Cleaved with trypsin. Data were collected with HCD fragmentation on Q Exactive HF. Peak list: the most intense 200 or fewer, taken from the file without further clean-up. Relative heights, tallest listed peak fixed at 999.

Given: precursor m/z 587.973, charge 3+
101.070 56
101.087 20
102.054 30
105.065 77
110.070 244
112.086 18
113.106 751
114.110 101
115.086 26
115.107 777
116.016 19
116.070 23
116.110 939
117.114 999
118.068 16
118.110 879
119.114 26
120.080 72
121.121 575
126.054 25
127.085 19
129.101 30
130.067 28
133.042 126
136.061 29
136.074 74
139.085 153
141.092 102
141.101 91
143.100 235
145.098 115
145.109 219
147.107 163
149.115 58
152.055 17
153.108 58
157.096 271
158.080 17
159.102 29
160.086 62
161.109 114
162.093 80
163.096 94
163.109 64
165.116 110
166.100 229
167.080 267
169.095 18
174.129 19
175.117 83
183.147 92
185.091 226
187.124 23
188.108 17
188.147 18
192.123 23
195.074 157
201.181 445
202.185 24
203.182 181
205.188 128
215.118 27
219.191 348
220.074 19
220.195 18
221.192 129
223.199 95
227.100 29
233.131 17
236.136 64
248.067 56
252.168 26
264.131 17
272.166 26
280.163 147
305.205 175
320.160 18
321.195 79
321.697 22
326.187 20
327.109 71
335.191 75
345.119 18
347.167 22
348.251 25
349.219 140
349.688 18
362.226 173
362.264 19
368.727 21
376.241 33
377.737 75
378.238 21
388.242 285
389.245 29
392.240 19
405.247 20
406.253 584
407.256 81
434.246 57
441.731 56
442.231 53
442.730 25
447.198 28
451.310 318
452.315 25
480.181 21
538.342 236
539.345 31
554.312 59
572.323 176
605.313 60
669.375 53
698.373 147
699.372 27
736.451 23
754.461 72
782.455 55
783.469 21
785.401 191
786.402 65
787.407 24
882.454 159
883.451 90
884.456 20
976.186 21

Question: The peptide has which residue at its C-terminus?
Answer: Lysine, written K.

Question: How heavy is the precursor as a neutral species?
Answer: Result 1760.897 Da; calc: (m/z − 1.00728) × 3.

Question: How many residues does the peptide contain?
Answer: Residue count: 10.

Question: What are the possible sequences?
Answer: (itraq8)-TPS(ph)PIPSC(cam)SK(itraq8)
Certainty: 99%
Close rivals: none found

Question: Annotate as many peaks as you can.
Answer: reporter 113.106; reporter 114.110; reporter 115.107; reporter 116.110; reporter 117.114; reporter 118.110; reporter 119.114; reporter 121.121; imm(C(cam)) 133.042; whole tag 305.205; y3^2 349.688; b1 406.253; b1 M+1 407.256; y5^2 441.731; y5^2 M+1 442.231; y5^2 M+2 442.730; y1 451.310; y1 M+1 452.315; y2 538.342; y2 M+1 539.345; b3-H3PO4 572.323; b4-H3PO4 669.375; y3 698.373; y3 M+1 699.372; b5-H3PO4 782.455; y4 785.401; y4 M+1 786.402; y4 M+2 787.407; y5 882.454; y5 M+1 883.451; y5 M+2 884.456

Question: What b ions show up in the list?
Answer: b1.

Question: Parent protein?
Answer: Syncrip, isoform J (Syp, A0A0B4KHT5), residues 33 to 42; number of other genes with the same peptide: 1.

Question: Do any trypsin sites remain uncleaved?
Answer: Missed cleavages: none.

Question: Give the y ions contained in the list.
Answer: y1, y2, y3, y4 and y5.